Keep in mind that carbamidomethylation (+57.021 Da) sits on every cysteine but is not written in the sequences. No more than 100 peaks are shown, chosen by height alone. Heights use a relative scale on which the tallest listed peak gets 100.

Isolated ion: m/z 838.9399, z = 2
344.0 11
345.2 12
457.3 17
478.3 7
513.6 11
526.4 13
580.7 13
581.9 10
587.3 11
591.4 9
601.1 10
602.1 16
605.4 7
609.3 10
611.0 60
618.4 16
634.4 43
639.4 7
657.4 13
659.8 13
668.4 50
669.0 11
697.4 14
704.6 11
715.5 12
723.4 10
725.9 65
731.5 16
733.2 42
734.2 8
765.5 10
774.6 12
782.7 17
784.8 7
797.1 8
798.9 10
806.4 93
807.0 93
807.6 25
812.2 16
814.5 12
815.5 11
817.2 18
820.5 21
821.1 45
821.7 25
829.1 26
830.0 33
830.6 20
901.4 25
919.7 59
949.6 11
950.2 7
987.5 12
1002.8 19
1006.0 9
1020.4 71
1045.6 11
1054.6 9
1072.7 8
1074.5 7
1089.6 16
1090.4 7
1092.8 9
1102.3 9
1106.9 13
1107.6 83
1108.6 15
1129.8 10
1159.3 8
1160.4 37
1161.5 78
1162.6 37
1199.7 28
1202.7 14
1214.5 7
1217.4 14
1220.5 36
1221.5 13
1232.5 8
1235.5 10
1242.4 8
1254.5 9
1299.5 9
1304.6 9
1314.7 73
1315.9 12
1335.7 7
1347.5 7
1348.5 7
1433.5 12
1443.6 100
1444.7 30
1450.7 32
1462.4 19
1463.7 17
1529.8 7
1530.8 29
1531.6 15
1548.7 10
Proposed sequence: LIDDLSTSVVRDESK (confident)
Modified residues: none; Formula: C70H121N19O28; Precursor mass error: +1.4 ppm; Share of listed intensity explained: 46%; Cleavages seen: 12 of 14; Order not fixed by the main ion series: S8-V9
Identified fragments:
y3-H2O: 345.2
b4: 457.3
y4: 478.3
y11^2: 611.0
y5: 634.4
b6-H2O: 639.4
b6: 657.4
y12^2: 668.4
y13^2: 725.9
y6: 733.2
y6 isotope: 734.2
prec-H2O^2: 830.0
y8: 919.7
y9: 1020.4
y10-H2O: 1089.6
y10: 1107.6
y10 isotope: 1108.6
b11: 1199.7
y11-H2O: 1202.7
y11: 1220.5
y11 isotope: 1221.5
b12: 1314.7
b12 isotope: 1315.9
y12: 1335.7
b13: 1443.6
b13 isotope: 1444.7
y13: 1450.7
b14: 1530.8
b14 isotope: 1531.6

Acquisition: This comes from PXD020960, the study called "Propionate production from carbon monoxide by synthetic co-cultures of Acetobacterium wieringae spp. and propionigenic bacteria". The study's record names Acetobacterium wieringae and Anaerotignum neopropionicum DSM 3847. Sample conditions: strain: Acetobacterium wieringae strain JM + Anaerotignum neopropionicum DSM 3847; material: cell pellet; treatment: carbon monoxide with 20 mM acetate; medium: basal medium with 1 mM formate, 0.1 g/L yeast extract, 20 mM acetate, CO/N2/CO2 (50:30:20) headspace; time: day 15; extract: SDS lysate, in-gel trypsin digest; fraction: gel slice 2. For digestion, trypsin was used. Run on LTQ Orbitrap, fragmented with CID. MS2 resolution: low (0.5 m/z tolerance).